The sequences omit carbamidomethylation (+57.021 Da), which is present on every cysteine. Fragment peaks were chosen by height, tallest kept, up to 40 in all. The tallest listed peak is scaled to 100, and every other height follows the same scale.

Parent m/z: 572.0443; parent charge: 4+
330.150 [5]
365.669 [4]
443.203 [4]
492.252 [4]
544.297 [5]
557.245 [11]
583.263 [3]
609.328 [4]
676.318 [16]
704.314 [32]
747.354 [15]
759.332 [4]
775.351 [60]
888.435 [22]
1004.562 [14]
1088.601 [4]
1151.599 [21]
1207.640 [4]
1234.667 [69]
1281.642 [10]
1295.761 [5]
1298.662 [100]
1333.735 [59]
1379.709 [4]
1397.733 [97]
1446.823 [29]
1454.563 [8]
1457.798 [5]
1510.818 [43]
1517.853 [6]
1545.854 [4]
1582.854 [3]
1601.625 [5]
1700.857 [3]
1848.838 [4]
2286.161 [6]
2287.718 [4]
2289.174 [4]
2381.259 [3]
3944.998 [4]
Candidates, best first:
- GTHFNFAIVFM(ox)DLKRPGYR, 99%
Mods: oxidation on M11 | Monoisotopic mass: 2284.1575 Da | Intensity explained: 87% | Backbone bonds with an ion: 9 of 18 | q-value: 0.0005
What each peak is:
330.150 [5] <?>
365.669 [4] <?>
443.203 [4] <b4>
492.252 [4] <y4>
544.297 [5] <?>
557.245 [11] <b5>
583.263 [3] <?>
609.328 [4] <?>
676.318 [16] <a6>
704.314 [32] <b6>
747.354 [15] <a7>
759.332 [4] <?>
775.351 [60] <b7>
888.435 [22] <b8>
1004.562 [14] <y8>
1088.601 [4] <?>
1151.599 [21] <y9>
1207.640 [4] <?>
1234.667 [69] <y10-CH4SO>
1281.642 [10] <y10-NH3>
1295.761 [5] <?>
1298.662 [100] <y10>
1333.735 [59] <y11-CH4SO>
1379.709 [4] <?>
1397.733 [97] <y11>
1446.823 [29] <y12-CH4SO>
1454.563 [8] <?>
1457.798 [5] <?>
1510.818 [43] <y12>
1517.853 [6] <y13-CH4SO>
1545.854 [4] <?>
1582.854 [3] <?>
1601.625 [5] <?>
1700.857 [3] <?>
1848.838 [4] <?>
2286.161 [6] <?>
2287.718 [4] <?>
2289.174 [4] <?>
2381.259 [3] <?>
3944.998 [4] <?>

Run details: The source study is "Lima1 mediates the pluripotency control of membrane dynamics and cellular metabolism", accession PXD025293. The sample was obtained from Mus musculus. Recorded for this sample: treatment: proximity-dependent biotinylation of Lima1 interactors; extract: anti-biotin antibody enrichment of biotinylated peptides. Protease: trypsin. Acquisition was done on timsTOF Pro. The peak lists were processed by MaxQuant, which moves fragments of known charge to their 1+ m/z.